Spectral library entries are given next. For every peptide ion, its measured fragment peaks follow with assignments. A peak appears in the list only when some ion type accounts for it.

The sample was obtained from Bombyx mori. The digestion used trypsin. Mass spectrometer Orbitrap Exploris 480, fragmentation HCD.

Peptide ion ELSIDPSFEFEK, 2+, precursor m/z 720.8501
173.129=0.37 int LS-CO
201.124=0.20 int LS
215.140=1.00 a2
225.124=0.16 b2-H2O
229.119=0.09 int ID
243.134=0.25 b2
312.156=0.28 b3-H2O
316.154=0.12 int SID
330.168=0.12 b3
423.225=0.16 y3
442.213=0.07 y7^2
461.204=0.12 int PSFE
552.269=0.11 y4
699.338=0.10 y5
786.369=0.11 y6
883.423=0.89 y7
998.451=0.32 y8
1111.535=0.08 y9
1198.568=0.20 y10
Assignment confidence: 99%